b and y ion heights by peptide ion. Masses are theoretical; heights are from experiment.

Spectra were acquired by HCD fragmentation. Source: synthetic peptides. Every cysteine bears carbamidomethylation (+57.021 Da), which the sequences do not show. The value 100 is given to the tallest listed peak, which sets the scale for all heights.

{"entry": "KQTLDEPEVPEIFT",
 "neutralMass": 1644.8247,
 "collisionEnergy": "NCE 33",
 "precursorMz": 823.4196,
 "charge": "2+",
 "peak_list": [[1040.5259,100,"b(9)"],[267.1339,58,"y(2)"],[941.4575,40,"b(8)"],[715.3621,40,"b(6)"],[1266.6212,33,"b(11)"],[606.3134,32,"y(5)"],[586.3195,21,"b(5)"],[471.2926,9,"b(4)"],[1379.7053,7,"b(12)"],[812.4149,7,"b(7)"],[569.2930,6,"b(10)++"],[257.1608,6,"b(2)"],[380.2180,5,"y(3)"],[120.0655,5,"y(1)"],[520.7666,4,"b(9)++"],[358.2085,4,"b(3)"],[471.2324,3,"b(8)++"],[406.7111,2,"b(7)++"],[633.8143,2,"b(11)++"],[705.3818,2,"y(6)"],[509.2606,2,"y(4)"],[931.4771,1,"y(8)"],[1137.5786,1,"b(10)"]]}

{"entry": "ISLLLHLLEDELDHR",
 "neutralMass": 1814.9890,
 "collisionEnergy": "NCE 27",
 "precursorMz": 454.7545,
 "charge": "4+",
 "peak_list": [[312.1779,100,"y(2)"],[751.9017,56,"y(12)++"],[568.3090,47,"y(14)+++"],[201.1234,45,"b(2)"],[695.3597,41,"y(11)++"],[638.8177,39,"y(10)++"],[427.2048,37,"y(3)"],[501.6036,31,"y(12)+++"],[539.2983,30,"y(13)+++"],[913.4010,21,"y(7)"],[540.2889,21,"y(4)"],[175.1190,18,"y(1)"],[784.3584,14,"y(6)"],[270.6481,14,"y(4)++"],[426.2142,13,"y(10)+++"],[156.5926,13,"y(2)++"],[392.6828,13,"y(6)++"],[314.2074,13,"b(3)"]]}

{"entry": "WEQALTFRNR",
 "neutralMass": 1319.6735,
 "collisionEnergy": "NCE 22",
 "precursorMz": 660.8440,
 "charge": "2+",
 "peak_list": [[503.2831,100,"y(8)++"],[175.1190,18,"y(1)"],[1146.5691,18,"b(9)"],[567.8044,8,"y(9)++"],[693.3791,8,"y(5)"],[316.1292,8,"b(2)"],[289.1619,8,"y(2)"],[877.5002,7,"y(7)"],[628.3090,7,"b(5)"],[1032.5261,6,"b(8)"],[592.3314,6,"y(4)"]]}